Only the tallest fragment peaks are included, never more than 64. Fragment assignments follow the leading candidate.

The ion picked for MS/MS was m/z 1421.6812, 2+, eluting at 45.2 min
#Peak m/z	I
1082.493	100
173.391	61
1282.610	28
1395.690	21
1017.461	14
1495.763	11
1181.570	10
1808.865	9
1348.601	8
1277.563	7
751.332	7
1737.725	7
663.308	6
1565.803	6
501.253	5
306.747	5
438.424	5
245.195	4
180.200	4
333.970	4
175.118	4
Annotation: 175.118 = y1, 751.332 = y6, 1082.493 = y9, 1181.570 = y10, 1282.610 = y11, 1395.690 = y12, 1565.803 = y14, 663.308 = b6, 1277.563 = b12, 1348.601 = b13, 1017.461 = b10-H2O
Proposed sequence: DAEAYLGDTVNQAVITVPAYFDDAQR
Confidence in the match: 90%
Competing matches: none found
Mods: none | Theoretical neutral mass: 2841.3457 Da | Bonds covered: 9 of 25 | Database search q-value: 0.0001 | From protein: Chaperone protein DnaK (dnaK, A0A0D8FY77) | Position in protein: 102-127 | Measured neutral mass: 2841.348 Da

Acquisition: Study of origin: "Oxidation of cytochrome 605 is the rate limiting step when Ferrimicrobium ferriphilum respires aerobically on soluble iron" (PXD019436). Sample: Ferrimicrobium acidiphilum DSM 19497. The sample: run type: fraction series; strain: DSM 19497; material: cells; fraction: basic reverse phase fraction 11. Digestion enzyme: trypsin. Recorded with HCD fragmentation (instrument: Orbitrap Fusion).